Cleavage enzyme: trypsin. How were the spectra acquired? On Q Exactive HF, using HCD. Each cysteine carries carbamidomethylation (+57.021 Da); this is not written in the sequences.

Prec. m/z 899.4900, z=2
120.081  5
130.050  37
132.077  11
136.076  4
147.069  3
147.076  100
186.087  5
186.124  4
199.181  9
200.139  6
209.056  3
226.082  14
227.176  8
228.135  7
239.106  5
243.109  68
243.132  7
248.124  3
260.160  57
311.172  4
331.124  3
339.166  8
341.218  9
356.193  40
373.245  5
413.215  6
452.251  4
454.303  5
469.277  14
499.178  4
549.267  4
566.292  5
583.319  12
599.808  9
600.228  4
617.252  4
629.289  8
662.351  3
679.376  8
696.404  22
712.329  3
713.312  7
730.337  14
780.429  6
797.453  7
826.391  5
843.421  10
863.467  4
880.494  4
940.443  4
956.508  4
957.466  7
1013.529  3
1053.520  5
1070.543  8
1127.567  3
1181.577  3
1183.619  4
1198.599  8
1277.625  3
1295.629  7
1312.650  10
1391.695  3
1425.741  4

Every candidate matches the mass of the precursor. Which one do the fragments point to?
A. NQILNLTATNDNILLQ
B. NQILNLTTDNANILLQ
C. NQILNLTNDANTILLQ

NQILNLTTDNANILLQ (B).

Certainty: high
Assignments: 147.076 = y1 +Q; 260.160 = y2 +L; 373.245 = y3 +L; 243.109 = b2 +NQ; 356.193 = b3 +I; 469.277 = b4 +L; 583.319 = b5 +N; 696.404 = b6 +L; 797.453 = b7 +T; 1013.529 = b9 +TD; 1127.567 = b10 +N; 1198.599 = b11 +A; 1312.650 = b12 +N; 1425.741 = b13 +I; 130.050 = y1-NH3; 243.132 = y2-NH3; 226.082 = b2-NH3; 339.166 = b3-NH3; 452.251 = b4-NH3; 566.292 = b5-NH3; 679.376 = b6-NH3; 780.429 = b7-NH3; 880.494 = b8-H2O; 1181.577 = b11-NH3; 1295.629 = b12-NH3; 186.087 = NA internal; 199.181 = IL-CO internal; 200.139 = LN-CO internal; 227.176 = IL internal; 228.135 = LN internal; 331.124 = TDN internal; 341.218 = ILN internal; 413.215 = NANI internal; 454.303 = ILNL internal